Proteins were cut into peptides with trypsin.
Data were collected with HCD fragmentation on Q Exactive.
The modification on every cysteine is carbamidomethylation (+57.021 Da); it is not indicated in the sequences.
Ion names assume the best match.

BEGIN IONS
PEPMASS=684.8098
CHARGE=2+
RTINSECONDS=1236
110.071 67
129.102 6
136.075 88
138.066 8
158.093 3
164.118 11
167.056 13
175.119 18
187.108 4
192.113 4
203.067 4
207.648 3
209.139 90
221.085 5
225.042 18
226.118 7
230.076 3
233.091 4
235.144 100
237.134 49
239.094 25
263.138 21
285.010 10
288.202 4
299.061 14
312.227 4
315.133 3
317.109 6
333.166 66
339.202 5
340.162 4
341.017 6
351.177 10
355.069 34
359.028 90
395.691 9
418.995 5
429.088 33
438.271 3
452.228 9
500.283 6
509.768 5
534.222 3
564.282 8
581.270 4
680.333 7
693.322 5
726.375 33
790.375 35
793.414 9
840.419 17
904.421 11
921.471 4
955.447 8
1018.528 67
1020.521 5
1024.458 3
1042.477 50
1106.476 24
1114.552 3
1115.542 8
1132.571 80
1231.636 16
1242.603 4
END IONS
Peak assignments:
- imm. Y, 136.075
- y1-NH3, 158.093
- y1, 175.119
- a2, 235.144
- b2, 263.138
- y2, 288.202
- int SDN, 317.109
- y6(2+), 395.691
- y4-CH4SO, 500.283
- y4, 564.282
- y5, 693.322
- y6-CH4SO, 726.375
- y6, 790.375
- y7-CH4SO, 840.419
- y7, 904.421
- y8-CH4SO, 955.447
- y9-CH4SO, 1042.477
- y9, 1106.476
Suggested sequence: YVSDNPEEM[Oxidation]IR, probability 99%
Mods: oxidation on M9
Calculated monoisotopic mass: 1367.6027 Da
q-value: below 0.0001
Order not shown by the fragments: Y1-V2, S3-D4, E8-M9